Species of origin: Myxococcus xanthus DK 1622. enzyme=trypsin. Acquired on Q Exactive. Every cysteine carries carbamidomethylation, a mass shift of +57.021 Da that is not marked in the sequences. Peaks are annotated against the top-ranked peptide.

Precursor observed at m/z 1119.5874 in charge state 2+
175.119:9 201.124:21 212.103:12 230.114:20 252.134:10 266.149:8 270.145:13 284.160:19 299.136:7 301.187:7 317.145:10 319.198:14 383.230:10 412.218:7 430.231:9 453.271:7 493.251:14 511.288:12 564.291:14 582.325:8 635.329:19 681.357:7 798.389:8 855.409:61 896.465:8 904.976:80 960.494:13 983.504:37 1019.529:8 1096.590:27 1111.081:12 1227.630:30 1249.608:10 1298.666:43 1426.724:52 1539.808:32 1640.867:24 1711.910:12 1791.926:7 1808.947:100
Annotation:
175.119	y1 +R
493.251	y4 +GFN
564.291	y5 +A
635.329	y6 +A
798.389	y7 +Y
855.409	y8 +G
983.504	y9 +K
1096.590	y10 +L
1227.630	y11 +M
1298.666	y12 +A
1426.724	y13 +Q
1539.808	y14 +L
1640.867	y15 +T
1808.947	y17 +PA
904.976	y17^2+
1019.529	y19^2+ +TQ
201.124	b2 +IS
430.231	b4 +TQ
1791.926	y17-NH3
896.465	y17-NH3^2+
960.494	y18-NH3^2+
284.160	b3-H2O
412.218	b4-H2O
681.357	b7-H2O
1111.081	precursor-NH3^2+
212.103	TQ-H2O internal
230.114	TQ internal
252.134	PAT-H2O internal
270.145	PAT internal
299.136	STQ-H2O internal
317.145	STQ internal
383.230	PATL internal
511.288	PATLQ internal
582.325	PATLQA internal
What it could be:
1. ISTQPATLQAMLKGYAAGFNR: 99%
Elemental formula: C99H160N28O29S
Share of listed intensity explained: 93%
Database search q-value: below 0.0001
Protein match: Penicillin acylase family protein (MXAN_2906, Q1D8A6)
Location: 122-142
Taxon: Myxococcus xanthus
Observed mass: 2237.160 Da